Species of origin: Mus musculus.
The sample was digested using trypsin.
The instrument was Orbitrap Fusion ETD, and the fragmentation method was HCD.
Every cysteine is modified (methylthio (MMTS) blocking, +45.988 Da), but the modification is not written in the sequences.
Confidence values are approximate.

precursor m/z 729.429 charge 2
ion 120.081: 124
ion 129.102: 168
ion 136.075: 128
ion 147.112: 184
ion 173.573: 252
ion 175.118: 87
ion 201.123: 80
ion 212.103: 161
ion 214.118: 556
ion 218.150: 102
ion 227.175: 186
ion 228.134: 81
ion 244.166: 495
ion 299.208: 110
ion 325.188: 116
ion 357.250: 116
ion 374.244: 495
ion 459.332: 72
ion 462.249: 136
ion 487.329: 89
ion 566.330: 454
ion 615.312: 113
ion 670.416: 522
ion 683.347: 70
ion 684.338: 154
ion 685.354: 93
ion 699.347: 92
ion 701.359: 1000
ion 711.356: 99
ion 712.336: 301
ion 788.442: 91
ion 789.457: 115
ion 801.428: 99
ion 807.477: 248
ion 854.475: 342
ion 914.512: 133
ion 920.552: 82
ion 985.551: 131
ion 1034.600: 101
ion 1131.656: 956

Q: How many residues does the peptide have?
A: Peptide length = 14 residues.

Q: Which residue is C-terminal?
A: K, that is, lysine.

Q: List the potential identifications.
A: GGVLPNIHPELLAK [99%]

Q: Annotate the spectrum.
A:
| m/z | ion |
|---|---|
| 147.112 | y1 |
| 218.150 | y2 |
| 670.416 | y6 |
| 807.477 | y7 |
| 920.552 | y8 |
| 1034.600 | y9 |
| 1131.656 | y10 |
| 566.330 | y10(2+) |
| 214.118 | b3 |
| 788.442 | b8 |
| 129.102 | y1-H2O |
| 201.123 | y2-NH3 |
| 789.457 | y7-H2O |
| 325.188 | int. LPN |
| 462.249 | int. PNIH |

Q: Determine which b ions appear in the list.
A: b3 and b8.

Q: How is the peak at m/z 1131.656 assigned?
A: Peak m/z 1131.656 -> y10: the last 10 residues (PNIHPELLAK), charge 1+.